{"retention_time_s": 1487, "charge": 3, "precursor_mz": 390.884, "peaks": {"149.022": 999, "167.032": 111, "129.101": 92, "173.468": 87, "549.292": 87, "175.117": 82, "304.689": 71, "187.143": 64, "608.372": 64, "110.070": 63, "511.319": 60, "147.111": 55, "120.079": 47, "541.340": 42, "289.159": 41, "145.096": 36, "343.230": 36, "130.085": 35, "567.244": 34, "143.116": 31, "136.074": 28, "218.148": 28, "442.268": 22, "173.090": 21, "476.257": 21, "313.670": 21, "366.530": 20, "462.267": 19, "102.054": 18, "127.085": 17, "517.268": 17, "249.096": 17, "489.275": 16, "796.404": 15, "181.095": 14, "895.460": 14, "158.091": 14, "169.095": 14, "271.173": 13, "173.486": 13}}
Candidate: KVVSPPSDVDK
Chance of being right: 0.50
Precursor neutral mass: 1169.630 Da
Ions assigned:
- 147.111: y1
- 511.319: b5
- 608.372: b6
- 304.689: b6++
- 129.101: y1-H2O
- 130.085: y1-NH3

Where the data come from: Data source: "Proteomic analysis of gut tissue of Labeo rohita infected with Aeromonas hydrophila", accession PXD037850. organism=Labeo rohita. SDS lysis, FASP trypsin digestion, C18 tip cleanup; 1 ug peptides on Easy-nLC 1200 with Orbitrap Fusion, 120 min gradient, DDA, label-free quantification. Recorded for this sample: material: intestine tissue; treatment: vehicle (PBS injection); time: 48 hours post infection. The proteins were cleaved with trypsin. The mass spectrometer used was Orbitrap Fusion, with HCD as the fragmentation method.